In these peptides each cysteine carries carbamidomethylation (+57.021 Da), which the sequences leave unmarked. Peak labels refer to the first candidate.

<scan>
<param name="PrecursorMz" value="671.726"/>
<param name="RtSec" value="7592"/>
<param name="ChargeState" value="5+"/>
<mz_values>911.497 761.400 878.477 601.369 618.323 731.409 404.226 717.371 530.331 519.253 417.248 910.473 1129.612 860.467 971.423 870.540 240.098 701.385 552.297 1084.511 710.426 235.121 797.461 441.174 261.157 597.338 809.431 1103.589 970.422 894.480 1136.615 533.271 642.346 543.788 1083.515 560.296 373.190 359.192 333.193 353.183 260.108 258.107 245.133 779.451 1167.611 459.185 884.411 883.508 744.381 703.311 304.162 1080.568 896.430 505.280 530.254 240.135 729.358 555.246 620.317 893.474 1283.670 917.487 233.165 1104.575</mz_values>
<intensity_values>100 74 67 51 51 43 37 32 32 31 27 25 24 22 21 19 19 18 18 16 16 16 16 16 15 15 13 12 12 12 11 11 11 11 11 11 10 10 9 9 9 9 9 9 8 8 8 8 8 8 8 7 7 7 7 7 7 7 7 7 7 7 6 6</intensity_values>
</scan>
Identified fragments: b2 at 245.133, y2 at 304.162, b3 at 373.190, y3 at 417.248, internal-QNTD at 459.185, y4 at 530.331, y5 at 601.369, b6 at 703.311, y6-NH3 at 744.381, y6 at 761.400, y7 at 860.467
Rank 1: IMQNTDPHSQEYVEHLKDEAQVCAIIER picked at isotope +1 - highly likely, 90%
Mods: only the fixed ones
Molecular formula: C142H225N41O49S2
Calculated mass: 3352.5816 Da
Bonds covered: 9 of 27
Residues the ladder does not order: I1-M2, N4-D6, P7-Q21, E27-R28

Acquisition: Sample species: Homo sapiens. The peptides result from digestion with trypsin. MS2 fragmentation method: HCD.